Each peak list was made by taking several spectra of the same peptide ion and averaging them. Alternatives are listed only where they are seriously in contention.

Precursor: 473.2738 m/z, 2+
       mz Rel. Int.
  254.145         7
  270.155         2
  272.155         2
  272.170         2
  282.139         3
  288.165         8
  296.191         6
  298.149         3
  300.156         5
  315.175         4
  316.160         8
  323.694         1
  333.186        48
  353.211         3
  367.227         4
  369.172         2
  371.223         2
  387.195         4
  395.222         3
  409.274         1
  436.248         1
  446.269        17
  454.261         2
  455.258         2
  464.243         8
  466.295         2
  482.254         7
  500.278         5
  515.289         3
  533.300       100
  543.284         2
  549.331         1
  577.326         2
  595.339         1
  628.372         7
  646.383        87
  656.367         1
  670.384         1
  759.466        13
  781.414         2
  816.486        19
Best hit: EGILSIWK - firm
Mods: none
Calculated monoisotopic mass: 944.5331 Da
Matched intensity: 84%
Protein match: Fructokinase-2 (FRK2, Q6XZ78)
Location: 195-202
Identified fragments:
m/z 272.155: a3
m/z 282.139: b3-H2O
m/z 315.175: y2-H2O
m/z 316.160: y2-NH3
m/z 323.694: y5++
m/z 333.186: y2
m/z 371.223: int. GILS
m/z 387.195: int. SIW
m/z 395.222: b4-H2O
m/z 446.269: y3
m/z 482.254: b5-H2O
m/z 500.278: int. LSIW
m/z 515.289: y4-H2O
m/z 533.300: y4
m/z 595.339: b6-H2O
m/z 628.372: y5-H2O
m/z 646.383: y5
m/z 759.466: y6
m/z 781.414: b7-H2O
m/z 816.486: y7

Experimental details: Sample organism: Zea mays. Method used for fragmentation: CID.